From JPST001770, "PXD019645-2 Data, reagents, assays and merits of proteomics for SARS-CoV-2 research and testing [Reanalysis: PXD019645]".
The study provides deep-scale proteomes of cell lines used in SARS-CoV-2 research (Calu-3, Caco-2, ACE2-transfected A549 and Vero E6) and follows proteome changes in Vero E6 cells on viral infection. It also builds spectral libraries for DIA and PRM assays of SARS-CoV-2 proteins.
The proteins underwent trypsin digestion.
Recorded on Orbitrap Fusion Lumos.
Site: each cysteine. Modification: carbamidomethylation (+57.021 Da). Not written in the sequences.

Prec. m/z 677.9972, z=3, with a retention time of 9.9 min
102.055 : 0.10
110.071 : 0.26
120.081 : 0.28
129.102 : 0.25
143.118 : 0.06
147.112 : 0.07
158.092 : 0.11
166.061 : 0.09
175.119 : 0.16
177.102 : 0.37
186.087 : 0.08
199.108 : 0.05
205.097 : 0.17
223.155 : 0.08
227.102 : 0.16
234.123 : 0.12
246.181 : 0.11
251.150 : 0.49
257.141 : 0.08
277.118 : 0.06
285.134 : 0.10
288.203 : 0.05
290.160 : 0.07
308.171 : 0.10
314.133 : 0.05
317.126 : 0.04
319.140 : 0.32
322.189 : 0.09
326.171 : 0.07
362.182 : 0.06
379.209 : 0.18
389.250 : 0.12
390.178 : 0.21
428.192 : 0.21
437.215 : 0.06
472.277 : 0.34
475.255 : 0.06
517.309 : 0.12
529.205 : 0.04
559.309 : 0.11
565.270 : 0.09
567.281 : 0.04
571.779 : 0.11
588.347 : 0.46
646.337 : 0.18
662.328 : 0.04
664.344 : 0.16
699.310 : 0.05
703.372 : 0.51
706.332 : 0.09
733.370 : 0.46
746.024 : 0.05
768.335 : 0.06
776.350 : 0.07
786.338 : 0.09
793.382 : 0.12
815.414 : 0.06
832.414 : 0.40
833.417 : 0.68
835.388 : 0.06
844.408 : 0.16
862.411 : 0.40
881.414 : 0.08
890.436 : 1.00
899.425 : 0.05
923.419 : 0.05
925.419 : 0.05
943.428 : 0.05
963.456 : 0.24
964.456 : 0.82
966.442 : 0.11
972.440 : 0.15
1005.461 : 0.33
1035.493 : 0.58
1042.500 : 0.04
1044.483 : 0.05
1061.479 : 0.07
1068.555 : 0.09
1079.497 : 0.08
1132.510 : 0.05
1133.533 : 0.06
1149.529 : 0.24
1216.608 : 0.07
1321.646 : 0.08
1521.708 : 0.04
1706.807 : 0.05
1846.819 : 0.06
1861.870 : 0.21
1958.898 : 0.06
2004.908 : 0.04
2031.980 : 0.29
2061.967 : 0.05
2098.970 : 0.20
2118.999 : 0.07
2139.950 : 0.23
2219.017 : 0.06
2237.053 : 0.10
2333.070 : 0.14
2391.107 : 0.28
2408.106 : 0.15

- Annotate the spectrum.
  Imm-E (102.06); Imm-H (110.07); Imm-F (120.08); a2 (143.12); y1-NH3 (158.09); y1 (175.12); b3-H2O (290.16); b3 (308.17); y2 (322.19); internal PEV (326.17); b4 (437.22); internal HEFD (529.21); y4 (565.27); y9(2+) (567.28); b10(2+) (571.78); y5-H2O (646.34); y5 (664.34); b6 (699.31); b7-H2O (768.34); y6-NH3 (776.35); b7 (786.34); y6 (793.38); b8-H2O (881.41); y7 (890.44); b8 (899.43); y8 (1005.46); y14-H2O (1706.81); y15 (1861.87); parent (2031.98)

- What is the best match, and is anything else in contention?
  GLHEFDSLKDPEVNEFR [high, 99%]

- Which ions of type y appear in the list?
  y1, y2, y4, y5, y6, y7, y8, y9 and y15.

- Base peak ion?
  You are looking at y7 at m/z 890.436, which corresponds to the last 7 residues (PEVNEFR), charge 1+.